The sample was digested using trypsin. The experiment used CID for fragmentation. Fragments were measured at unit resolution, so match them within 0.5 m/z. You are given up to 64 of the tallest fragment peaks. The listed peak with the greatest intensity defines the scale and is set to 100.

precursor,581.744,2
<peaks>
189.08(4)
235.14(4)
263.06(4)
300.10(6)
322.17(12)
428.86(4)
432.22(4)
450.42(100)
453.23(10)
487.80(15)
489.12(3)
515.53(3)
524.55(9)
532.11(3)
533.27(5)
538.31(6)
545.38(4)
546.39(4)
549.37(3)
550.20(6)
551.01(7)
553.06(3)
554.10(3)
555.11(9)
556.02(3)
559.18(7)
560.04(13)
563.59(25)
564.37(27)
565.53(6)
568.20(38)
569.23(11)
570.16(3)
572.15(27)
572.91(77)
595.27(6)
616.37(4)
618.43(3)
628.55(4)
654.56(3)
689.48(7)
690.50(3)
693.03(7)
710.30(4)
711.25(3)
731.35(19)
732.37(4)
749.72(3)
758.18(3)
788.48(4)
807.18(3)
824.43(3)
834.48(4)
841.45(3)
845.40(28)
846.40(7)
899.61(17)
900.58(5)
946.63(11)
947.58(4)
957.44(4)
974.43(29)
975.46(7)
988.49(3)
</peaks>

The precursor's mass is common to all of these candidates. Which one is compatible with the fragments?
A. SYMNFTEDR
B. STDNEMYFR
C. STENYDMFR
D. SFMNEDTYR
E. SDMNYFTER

Answer: C
Looking at matched b and y ions, we get 2 for A, 8 for B, 14 for C, 4 for D and 3 for E.

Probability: 99%
Peak assignments:
322.17  y2
453.23  y3
568.20  y4
731.35  y5
845.40  y6
974.43  y7
487.80  y7^2+
189.08  b2
432.22  b4
595.27  b5
710.30  b6
841.45  b7
988.49  b8
550.20  y4-18
957.44  y7-17
300.10  b3-18
572.91  precursor-18^2+
569.23  y4 isotope
732.37  y5 isotope
846.40  y6 isotope
975.46  y7 isotope